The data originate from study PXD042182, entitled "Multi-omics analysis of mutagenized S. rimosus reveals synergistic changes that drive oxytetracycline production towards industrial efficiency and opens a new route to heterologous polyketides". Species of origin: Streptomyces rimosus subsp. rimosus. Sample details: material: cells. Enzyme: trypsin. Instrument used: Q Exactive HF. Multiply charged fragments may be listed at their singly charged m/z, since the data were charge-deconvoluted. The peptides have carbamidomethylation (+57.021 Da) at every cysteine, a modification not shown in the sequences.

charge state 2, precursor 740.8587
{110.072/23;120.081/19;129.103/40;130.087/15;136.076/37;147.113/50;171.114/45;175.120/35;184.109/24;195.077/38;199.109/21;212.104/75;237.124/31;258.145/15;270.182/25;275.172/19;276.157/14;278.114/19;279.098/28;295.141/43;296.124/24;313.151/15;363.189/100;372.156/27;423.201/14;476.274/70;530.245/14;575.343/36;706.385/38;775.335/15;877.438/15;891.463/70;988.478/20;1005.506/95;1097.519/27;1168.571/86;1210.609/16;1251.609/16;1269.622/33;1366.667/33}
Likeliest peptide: NPTYNGQMVISEK, probability 99%
Modified residues: none; Calculated mass: 1479.7028 Da; Mass error: +0.0 ppm; Share of listed intensity explained: 79%; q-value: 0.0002; Measured neutral mass: 1479.703 Da
Labelled peaks:
147.113 → y1
276.157 → y2
363.189 → y3
476.274 → y4
575.343 → y5
706.385 → y6
891.463 → y8
1005.506 → y9
1168.571 → y10
1269.622 → y11
1366.667 → y12
212.104 → b2
313.151 → b3
775.335 → b7
129.103 → y1-H2O
130.087 → y1-NH3
258.145 → y2-H2O
988.478 → y9-NH3
1251.609 → y11-H2O
195.077 → b2-NH3
295.141 → b3-H2O
296.124 → b3-NH3
184.109 → a2
171.114 → internal-PT-CO
199.109 → internal-PT
278.114 → internal-YN
136.076 → immonium Y